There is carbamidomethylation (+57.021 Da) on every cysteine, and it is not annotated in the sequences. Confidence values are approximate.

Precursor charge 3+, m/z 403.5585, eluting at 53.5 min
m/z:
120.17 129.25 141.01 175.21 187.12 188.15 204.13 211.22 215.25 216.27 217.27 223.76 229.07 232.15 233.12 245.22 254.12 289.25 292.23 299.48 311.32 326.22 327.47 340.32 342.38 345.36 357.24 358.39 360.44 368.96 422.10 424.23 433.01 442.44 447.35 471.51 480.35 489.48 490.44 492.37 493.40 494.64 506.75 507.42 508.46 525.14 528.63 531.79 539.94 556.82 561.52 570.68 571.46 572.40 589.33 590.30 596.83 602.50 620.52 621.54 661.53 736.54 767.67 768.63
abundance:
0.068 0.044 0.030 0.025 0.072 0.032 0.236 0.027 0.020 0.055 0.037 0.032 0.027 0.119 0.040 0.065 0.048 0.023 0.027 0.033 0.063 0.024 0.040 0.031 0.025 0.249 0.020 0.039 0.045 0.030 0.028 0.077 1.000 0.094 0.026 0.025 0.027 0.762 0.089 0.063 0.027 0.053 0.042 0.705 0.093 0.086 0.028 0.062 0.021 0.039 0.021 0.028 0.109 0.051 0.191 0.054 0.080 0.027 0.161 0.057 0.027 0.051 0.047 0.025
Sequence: CALPFIFRGK, probability 0.99
PTMs: only the fixed ones | Molecular formula: C57H89N15O12S | Monoisotopic mass: 1207.6536 Da | Intensity explained: 70% | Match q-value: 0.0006 | Measured neutral mass: 1207.654 Da | Order taken from the database: R8-K10
Explained peaks: 360.44: y3+; 507.42: y4+; 620.52: y5+; 767.67: y6+; 433.01: y7++; 489.48: y8++; 525.14: y9++; 232.15: b2+; 345.36: b3+; 442.44: b4+; 589.33: b5+; 571.46: b5-H2O+; 204.13: y2+ or a2+; 120.17: F immonium; 508.46: y4+ isotope; 572.40: b5-H2O+ isotope; 590.30: b5+ isotope; 621.54: y5+ isotope; 768.63: y6+ isotope

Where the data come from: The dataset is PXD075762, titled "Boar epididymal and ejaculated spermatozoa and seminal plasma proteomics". Species: Sus scrofa domesticus. Proteolysis: trypsin. Note that the data were acquired on LTQ Orbitrap Velos with CID fragmentation. The fragment scans are low resolution (about ±0.5 m/z).